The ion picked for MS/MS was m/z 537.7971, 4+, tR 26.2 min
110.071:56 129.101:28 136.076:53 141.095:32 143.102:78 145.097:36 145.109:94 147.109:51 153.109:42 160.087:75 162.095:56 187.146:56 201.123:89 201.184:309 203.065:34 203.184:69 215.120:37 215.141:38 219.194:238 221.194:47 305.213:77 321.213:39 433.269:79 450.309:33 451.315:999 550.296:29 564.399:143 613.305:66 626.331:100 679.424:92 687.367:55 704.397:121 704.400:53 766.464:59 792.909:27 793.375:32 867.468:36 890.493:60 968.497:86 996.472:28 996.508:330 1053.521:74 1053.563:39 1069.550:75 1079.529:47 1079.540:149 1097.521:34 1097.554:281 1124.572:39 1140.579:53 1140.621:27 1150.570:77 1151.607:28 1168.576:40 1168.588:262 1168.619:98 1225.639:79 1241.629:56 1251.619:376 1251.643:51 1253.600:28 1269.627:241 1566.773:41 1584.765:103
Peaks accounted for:
451.32 y1+
1251.62 b8-H2O+
996.51 b5+
1097.55 b6+
1168.59 b7+
1269.63 b8+
1079.54 b6-H2O+
564.40 y2+
1584.77 b11+
679.42 y3+
201.12 LS internal
433.27 b1+
305.21 tag ion
1150.57 b7-H2O+
1069.55 a6+
766.46 y4+
687.37 b3-NH3+
704.40 b3+
136.08 imm(Y)
1566.77 b11-H2O+
867.47 b4+
203.07 SD internal
792.91 b11++
Candidate sequences:
#1 (+304.21)-QRDYETATLSDIK(+304.21), probability 0.99
PTMs: an iTRAQ 8-plex tag on the N-terminus and an iTRAQ 8-plex tag on K13
Matched intensity: 59%
Backbone bonds with an ion: 11 of 12
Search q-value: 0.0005
Protein: Alpha-actinin-4 (Actn4, P57780)
Residues: 439-451
Neutral mass: 2147.159 Da
Order not fixed by the main ion series: R2-D3

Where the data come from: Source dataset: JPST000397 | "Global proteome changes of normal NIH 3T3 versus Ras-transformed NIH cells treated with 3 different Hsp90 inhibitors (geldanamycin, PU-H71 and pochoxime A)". Derived from Mus musculus. Recorded for this sample: material: cultured fibroblast cells; time: 24 h treatment; medium: DMEM with 10% fetal bovine serum; mixed in run: normal NIH-3T3 and Ras-transformed NIH-3T3 cells treated with vehicle (DMSO), geldanamycin, PU-H71 or pochoxime A. Proteins were subjected to digestion with trypsin. What were the spectra measured on? TripleTOF 5600.